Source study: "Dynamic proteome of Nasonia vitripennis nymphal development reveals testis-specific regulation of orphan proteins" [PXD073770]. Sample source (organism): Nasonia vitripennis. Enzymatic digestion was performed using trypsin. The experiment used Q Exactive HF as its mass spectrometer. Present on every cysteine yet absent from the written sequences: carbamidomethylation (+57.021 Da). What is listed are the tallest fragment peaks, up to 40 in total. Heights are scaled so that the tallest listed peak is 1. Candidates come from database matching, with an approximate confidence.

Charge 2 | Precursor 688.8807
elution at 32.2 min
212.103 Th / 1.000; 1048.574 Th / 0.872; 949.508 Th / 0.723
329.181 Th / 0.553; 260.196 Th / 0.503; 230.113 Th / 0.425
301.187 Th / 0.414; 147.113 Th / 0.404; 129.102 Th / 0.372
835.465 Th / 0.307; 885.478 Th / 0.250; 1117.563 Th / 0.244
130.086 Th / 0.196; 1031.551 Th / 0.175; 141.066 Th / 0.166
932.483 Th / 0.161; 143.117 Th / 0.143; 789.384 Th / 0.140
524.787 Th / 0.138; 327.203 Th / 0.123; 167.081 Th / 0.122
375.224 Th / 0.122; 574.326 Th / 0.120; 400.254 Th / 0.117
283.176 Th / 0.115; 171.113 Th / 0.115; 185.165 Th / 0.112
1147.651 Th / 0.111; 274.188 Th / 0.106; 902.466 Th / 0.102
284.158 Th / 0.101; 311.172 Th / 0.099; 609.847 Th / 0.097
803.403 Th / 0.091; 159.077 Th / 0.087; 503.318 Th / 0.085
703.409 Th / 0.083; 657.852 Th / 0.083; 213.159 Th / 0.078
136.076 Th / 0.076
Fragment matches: 129.10 y1-H2O | 130.09 y1-NH3 | 141.07 b2-H2O | 143.12 int(AV-CO) | 147.11 y1 | 159.08 b2 | 171.11 int(AV) | 212.10 b3-H2O | 230.11 b3 | 260.20 y2 | 301.19 a4 | 311.17 b4-H2O | 329.18 b4 | 375.22 y3 | 503.32 y4 | 524.79 y9 2+ | 574.33 y10 2+ | 609.85 y11 2+ | 835.47 y7 | 932.48 y8-NH3 | 949.51 y8 | 1031.55 y9-NH3 | 1048.57 y9 | 1117.56 b11 | 1147.65 y10
Best candidate: GTAVVNGQFKDIK (99%)
PTMs: none; Calculated monoisotopic mass: 1375.7460 Da; Cleavages seen: 9 of 12; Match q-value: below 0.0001; Protein match: thioredoxin-dependent peroxiredoxin (100116729, A0A7M7LLE0); Location: 15-27; Protein's organism: Nasonia vitripennis; Neutral mass: 1375.747 Da